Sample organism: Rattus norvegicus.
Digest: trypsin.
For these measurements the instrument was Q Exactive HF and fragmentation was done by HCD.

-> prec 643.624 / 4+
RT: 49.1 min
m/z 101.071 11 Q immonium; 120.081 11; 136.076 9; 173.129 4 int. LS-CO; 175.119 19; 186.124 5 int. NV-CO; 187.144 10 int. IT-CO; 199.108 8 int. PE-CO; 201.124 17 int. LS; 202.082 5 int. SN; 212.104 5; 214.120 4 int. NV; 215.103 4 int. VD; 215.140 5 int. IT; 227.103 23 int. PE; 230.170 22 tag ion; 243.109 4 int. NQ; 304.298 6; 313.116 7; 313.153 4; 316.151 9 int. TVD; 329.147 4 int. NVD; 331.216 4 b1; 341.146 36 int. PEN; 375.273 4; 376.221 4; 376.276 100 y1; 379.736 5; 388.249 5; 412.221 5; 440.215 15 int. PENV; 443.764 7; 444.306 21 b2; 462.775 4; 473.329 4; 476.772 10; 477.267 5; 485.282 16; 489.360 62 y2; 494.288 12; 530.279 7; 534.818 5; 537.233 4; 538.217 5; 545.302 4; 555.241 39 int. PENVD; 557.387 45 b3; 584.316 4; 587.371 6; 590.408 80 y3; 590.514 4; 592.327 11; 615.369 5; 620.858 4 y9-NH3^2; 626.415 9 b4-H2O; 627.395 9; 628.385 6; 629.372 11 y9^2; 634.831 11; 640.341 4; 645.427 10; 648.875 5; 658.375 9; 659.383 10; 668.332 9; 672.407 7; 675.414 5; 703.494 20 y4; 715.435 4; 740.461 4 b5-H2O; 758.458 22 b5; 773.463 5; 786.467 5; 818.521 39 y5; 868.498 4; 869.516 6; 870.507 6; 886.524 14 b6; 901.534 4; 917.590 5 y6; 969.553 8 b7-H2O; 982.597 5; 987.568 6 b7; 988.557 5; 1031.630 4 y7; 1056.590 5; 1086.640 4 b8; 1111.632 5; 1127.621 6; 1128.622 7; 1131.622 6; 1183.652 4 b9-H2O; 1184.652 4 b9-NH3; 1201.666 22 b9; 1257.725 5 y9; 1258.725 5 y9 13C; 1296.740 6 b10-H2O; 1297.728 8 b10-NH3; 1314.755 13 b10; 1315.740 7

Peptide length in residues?
Peptide length = 19 residues.

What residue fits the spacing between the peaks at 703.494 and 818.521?
It works out to 115.027, which fits aspartate (D) (residue mass 115.027).

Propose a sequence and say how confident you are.
[TMT6plex]-TILSNQTVDIPENVDITLK[TMT6plex]
Probability: 99%